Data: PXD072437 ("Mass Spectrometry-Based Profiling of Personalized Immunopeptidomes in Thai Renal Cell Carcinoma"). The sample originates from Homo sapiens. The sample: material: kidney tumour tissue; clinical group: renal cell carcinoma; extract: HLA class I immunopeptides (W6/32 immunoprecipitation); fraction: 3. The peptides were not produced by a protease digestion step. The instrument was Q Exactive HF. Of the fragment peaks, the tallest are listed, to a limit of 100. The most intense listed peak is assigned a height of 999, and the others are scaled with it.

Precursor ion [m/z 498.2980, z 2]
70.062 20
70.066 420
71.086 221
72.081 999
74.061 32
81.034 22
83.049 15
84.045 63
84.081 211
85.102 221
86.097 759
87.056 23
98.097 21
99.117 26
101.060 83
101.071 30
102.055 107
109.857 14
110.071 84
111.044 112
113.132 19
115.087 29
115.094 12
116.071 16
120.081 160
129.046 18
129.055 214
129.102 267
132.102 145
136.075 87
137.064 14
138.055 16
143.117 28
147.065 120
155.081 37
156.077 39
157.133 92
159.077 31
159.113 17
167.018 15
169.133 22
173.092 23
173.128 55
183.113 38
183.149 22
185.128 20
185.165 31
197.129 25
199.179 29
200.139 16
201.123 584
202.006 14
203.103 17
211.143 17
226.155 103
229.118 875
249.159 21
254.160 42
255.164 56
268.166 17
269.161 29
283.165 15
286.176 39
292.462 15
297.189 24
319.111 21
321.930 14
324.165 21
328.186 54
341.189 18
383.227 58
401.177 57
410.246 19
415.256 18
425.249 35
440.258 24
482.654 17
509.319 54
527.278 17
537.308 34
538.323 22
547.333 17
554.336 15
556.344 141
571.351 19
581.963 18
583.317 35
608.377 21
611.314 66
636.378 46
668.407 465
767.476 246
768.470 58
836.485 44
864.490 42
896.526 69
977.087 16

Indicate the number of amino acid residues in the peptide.
The peptide is 9 residues long.

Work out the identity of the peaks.
y1 +L	132.102
y4 +SPV	415.256
y5 +R	571.351
y5 2+	286.176
y6 +P	668.407
y7 +V	767.476
y8 +E	896.526
b2 +VE	229.118
b3 +V	328.186
b8	864.490
y5-NH3	554.336
a2	201.123
internal VP-CO	169.133
internal VP	197.129
internal PR	254.160
internal VPRS	440.258
Imm-P	70.066
Imm-V	72.081
Imm-E-H2O	84.045
Imm-L/I	86.097
Imm-E	102.055

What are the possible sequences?
* VEVPRSPVL: very strong, 99%

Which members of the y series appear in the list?
y1, y4, y5, y6, y7 and y8.

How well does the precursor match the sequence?
The m/z should be 498.2978 in theory, so the error is +0.3 ppm.